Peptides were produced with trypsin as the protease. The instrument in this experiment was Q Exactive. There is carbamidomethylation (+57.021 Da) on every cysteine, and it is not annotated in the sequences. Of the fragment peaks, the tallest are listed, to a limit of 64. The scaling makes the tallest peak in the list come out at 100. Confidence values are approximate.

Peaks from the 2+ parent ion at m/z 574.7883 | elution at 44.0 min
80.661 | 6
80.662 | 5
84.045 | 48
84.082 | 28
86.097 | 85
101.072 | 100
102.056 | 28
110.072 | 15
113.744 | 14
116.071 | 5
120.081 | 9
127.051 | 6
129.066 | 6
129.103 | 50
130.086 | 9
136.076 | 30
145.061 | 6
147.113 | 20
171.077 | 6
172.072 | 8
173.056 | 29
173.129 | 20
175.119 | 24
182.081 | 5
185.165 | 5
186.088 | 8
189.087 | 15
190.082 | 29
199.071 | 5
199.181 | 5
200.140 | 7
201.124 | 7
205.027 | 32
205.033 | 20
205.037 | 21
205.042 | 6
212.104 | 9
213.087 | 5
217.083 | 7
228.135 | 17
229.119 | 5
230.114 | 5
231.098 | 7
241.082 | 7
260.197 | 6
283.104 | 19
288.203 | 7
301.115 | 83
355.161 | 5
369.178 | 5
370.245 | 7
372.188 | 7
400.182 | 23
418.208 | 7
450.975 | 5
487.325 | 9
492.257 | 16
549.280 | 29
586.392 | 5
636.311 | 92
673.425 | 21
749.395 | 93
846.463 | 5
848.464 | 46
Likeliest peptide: DGQVLSGGPYR
Estimated confidence: secure
Monoisotopic mass: 1147.5622 Da; Backbone bonds with an ion: 7 of 10; Precursor neutral mass: 1147.562 Da; Residues the ladder does not order: D1-G2, G8-Y10
Assigned peaks: {"Imm-Q-NH3": 84.045, "Imm-L/I": 86.097, "Imm-Q": 101.072, "Imm-Y": 136.076, "a2": 145.061, "b2": 173.056, "internal LS-CO": 173.129, "y1": 175.119, "internal GQ": 186.088, "internal QV-CO": 200.140, "internal LS": 201.124, "internal GGP": 212.104, "internal QV": 228.135, "b3-H2O": 283.104, "b3": 301.115, "a4": 372.188, "b4": 400.182, "y3-NH3": 418.208, "y4": 492.257, "y5": 549.280, "y6": 636.311, "y7": 749.395, "y8": 848.464}